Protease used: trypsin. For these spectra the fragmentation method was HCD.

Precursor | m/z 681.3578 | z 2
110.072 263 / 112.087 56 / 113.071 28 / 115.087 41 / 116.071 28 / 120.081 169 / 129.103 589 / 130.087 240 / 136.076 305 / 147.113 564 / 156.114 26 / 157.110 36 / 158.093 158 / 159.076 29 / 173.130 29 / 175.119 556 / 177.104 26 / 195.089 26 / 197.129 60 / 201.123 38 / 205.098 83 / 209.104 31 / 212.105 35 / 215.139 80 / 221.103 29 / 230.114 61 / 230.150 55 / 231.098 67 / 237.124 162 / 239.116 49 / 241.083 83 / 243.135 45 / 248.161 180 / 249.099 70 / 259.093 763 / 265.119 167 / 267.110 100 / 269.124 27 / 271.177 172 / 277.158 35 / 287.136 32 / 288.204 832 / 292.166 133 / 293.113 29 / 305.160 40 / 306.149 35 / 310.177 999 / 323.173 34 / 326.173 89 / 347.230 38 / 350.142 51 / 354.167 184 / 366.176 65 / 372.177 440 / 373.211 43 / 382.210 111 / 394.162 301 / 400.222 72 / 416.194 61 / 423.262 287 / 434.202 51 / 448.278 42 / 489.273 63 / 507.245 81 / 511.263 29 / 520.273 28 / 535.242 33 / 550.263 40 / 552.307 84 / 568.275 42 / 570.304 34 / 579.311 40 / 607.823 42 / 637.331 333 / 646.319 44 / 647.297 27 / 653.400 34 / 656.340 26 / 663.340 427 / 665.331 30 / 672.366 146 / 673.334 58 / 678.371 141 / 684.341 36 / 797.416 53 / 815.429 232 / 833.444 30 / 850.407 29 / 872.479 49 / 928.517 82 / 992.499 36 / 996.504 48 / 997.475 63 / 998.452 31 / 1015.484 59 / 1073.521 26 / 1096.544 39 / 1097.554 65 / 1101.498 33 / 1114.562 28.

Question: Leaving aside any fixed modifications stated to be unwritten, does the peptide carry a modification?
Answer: No modification to report.

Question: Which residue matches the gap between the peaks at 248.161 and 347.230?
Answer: The gap comes to 99.069. The residue that fits is valine (V), residue mass 99.068.

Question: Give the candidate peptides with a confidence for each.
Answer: FGTQIHTETVTK
Match confidence: almost certain

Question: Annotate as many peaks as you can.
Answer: imm(H) 110.072, imm(F) 120.081, y1-H2O 129.103, y1-NH3 130.087, y1 147.113, a2 177.104, b2 205.098, y2-H2O 230.150, y2 248.161, GTQ-H2O internal 269.124, GTQ internal 287.136, b3 306.149, y3 347.230, GTQI internal 400.222, b4-H2O 416.194, b4 434.202, y4 448.278, y9-NH3++ 520.273, y10-H2O++ 570.304, y10++ 579.311, y11++ 607.823, y6 678.371, b6 684.341, y7-H2O 797.416, y7 815.429, y8 928.517, b9-H2O 997.475, b9-NH3 998.452, b9 1015.484, b10-H2O 1096.544, b10 1114.562